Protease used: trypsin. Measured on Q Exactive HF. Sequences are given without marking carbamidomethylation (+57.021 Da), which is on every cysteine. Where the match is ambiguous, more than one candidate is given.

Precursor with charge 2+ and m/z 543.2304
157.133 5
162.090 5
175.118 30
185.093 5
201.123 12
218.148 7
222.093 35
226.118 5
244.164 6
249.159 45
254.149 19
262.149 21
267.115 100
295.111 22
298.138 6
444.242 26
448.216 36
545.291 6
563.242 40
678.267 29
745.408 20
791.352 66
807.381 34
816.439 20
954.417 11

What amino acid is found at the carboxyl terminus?
Arginine (R)

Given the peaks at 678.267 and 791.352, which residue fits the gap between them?
The distance between the peaks is 113.085, which fits the residue mass of leucine or isoleucine (L/I), 113.084.

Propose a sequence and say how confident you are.
  MYLDDGESR [99%]

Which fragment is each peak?
175.118 → y1
262.149 → y2
448.216 → y4
563.242 → y5
678.267 → y6
791.352 → y7
954.417 → y8
295.111 → b2
267.115 → a2